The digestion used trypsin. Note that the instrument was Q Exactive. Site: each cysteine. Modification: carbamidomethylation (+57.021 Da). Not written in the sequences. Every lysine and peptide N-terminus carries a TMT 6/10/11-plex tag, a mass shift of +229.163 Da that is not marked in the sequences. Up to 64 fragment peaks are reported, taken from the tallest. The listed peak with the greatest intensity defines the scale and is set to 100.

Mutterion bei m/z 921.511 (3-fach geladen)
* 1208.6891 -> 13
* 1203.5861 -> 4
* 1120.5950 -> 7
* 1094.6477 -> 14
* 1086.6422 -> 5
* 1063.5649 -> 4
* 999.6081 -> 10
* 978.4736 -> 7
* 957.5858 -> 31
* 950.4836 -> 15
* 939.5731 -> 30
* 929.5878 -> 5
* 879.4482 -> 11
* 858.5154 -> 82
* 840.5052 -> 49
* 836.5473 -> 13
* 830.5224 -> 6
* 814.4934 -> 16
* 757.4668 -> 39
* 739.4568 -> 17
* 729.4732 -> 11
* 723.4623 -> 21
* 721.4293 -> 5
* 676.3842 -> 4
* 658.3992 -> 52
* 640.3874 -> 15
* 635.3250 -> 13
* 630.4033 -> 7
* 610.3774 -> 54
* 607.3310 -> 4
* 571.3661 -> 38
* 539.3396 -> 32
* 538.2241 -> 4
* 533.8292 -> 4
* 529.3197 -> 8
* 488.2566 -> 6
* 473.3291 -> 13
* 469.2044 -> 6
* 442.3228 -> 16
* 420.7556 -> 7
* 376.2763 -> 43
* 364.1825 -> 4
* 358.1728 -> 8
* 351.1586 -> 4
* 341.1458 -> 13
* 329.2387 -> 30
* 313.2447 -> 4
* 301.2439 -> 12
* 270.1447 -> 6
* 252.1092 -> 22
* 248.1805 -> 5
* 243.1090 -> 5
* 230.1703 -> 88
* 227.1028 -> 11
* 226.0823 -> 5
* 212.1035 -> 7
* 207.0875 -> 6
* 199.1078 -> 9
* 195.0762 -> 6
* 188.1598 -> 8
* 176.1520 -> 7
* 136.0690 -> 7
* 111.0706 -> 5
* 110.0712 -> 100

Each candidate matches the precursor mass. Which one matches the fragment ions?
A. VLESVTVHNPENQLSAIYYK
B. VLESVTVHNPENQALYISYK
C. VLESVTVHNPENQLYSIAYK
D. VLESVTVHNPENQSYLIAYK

D, i.e. VLESVTVHNPENQSYLIAYK. Matched b and y ions per candidate: 12 for A, 13 for B, 14 for C and 16 for D.

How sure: very strong, 99%
Fragment ions:
y1 376.28
y2 539.34
y3 610.38
y4 723.46
y5 836.55
y6 999.61
y7 1086.64
b1 329.24
b2 442.32
b3 571.37
b4 658.40
b5 757.47
b6 858.52
b7 957.59
b8 1094.65
b9 1208.69
b4-H2O 640.39
b5-H2O 739.46
b6-H2O 840.51
b7-H2O 939.57
a1 301.24
a4 630.40
a5 729.47
a6 830.52
a7 929.59
int PE-CO 199.11
int NP 212.10
int PE 227.10
int NQ 243.11
int HN 252.11
int NPE 341.15
int PENQ 469.20
H immonium 110.07
whole tag 230.17